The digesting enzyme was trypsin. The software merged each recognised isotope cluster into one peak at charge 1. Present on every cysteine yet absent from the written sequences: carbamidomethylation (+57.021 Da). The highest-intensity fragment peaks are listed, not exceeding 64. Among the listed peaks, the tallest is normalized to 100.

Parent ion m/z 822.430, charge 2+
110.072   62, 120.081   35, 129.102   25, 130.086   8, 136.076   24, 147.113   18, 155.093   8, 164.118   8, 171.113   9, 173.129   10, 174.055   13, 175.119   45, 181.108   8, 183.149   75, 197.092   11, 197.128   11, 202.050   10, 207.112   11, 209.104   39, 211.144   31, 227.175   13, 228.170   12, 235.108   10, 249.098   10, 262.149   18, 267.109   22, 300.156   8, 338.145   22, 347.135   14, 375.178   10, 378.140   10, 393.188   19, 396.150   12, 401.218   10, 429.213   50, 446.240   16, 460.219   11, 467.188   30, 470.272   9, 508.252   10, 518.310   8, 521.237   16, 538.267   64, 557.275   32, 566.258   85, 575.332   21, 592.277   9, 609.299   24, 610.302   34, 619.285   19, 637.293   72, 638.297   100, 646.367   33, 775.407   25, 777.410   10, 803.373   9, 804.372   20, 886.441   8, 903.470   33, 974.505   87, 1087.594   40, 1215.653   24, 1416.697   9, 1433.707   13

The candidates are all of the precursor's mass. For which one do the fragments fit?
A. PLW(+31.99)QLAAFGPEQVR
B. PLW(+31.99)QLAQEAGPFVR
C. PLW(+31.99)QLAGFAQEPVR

B
Matched b and y ion counts: 9 for A, 13 for B and 9 for C.

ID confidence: very likely, 90%
Annotation:
120.081,immonium F
175.119,y1+
183.149,a2+
211.144,b2+
401.218,a3+
429.213,b3+
460.219,internal-LW(+31.99)Q
518.310,y4+
557.275,b4+
575.332,y5+
646.367,y6+
775.407,y7+
886.441,y8-NH3+
903.470,y8+
974.505,y9+
1087.594,y10+
1215.653,y11+
1416.697,y12-NH3+
1433.707,y12+